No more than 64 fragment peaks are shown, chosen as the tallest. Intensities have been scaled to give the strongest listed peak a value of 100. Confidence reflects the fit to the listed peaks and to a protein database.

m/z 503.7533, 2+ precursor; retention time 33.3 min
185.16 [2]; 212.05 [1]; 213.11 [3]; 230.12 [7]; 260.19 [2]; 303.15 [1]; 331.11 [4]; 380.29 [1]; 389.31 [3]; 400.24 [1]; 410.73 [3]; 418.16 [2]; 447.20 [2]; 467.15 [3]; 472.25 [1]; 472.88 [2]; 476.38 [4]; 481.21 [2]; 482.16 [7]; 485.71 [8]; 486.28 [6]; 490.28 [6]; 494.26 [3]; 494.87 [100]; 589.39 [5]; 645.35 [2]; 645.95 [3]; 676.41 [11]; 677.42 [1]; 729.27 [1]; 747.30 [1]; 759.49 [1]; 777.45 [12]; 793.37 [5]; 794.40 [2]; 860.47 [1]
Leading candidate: DNTSVTELK
Probability: 99%
Chemical formula: C41H71N11O18
Error: -5.8 ppm
Explained intensity: 71%
Backbone bonds with an ion: 5 of 8
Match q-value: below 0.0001
Order not fixed by the main ion series: D1-N2, T6-E7, L8-K9
Marked peaks: 213.11 b2-NH3, 230.12 b2, 260.19 y2, 303.15 a3, 331.11 b3, 418.16 b4, 490.28 y4, 494.87 parent-H2O(2+), 589.39 y5, 676.41 y6, 677.42 y6 isotope, 729.27 b7-H2O, 747.30 b7, 777.45 y7

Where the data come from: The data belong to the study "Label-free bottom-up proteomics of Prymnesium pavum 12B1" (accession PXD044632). Sampled organism(s): Prymnesium parvum. Experimental condition: strain: 12B1; material: lyophilized cell pellet; extract: tryptic peptides (urea/SDS lysate). The digestion used trypsin. Instrument: Orbitrap Fusion, CID. Fragment masses are of low resolution, good to about 0.5 m/z.